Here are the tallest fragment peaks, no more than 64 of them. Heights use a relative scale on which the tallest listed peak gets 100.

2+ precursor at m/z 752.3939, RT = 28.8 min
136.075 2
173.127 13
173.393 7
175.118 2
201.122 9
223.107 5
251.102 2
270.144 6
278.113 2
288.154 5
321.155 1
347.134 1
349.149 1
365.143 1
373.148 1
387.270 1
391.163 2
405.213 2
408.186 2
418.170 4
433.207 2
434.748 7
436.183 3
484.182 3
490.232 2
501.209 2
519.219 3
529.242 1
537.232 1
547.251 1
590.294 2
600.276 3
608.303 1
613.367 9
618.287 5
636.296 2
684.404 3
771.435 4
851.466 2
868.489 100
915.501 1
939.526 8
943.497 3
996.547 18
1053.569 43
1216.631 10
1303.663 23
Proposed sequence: TVSYGGAPSAPELVR
Confidence: 99%
PTMs: none
Calculated mass: 1502.7729 Da
Share of listed intensity explained: 87%
Bond coverage: 11 of 14
Protein's organism: Ferrimicrobium acidiphilum
Matched peaks: imm. Y (136.075), a2 (173.127), y1 (175.118), b2 (201.122), internal-SY-CO (223.107), internal-SY (251.102), b3-H2O (270.144), internal-YGG (278.113), b3 (288.154), internal-YGGA (349.149), internal-SYGG (365.143), y3 (387.270), b4-H2O (433.207), y8^2 (434.748), b5-H2O (490.232), b6-H2O (547.251), a7 (608.303), y5 (613.367), b7-H2O (618.287), b7 (636.296), y6 (684.404), y7 (771.435), y8-NH3 (851.466), y8 (868.489), y9 (939.526), y10 (996.547), y11 (1053.569), y12 (1216.631), y13 (1303.663)

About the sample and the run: Sample species: Ferrimicrobium acidiphilum DSM 19497. Conditions of this sample: run type: fraction series; strain: DSM 19497; material: cells; fraction: basic reverse phase fraction 07. Proteins were proteolysed with trypsin. Acquisition details: instrument Orbitrap Fusion, fragmentation HCD.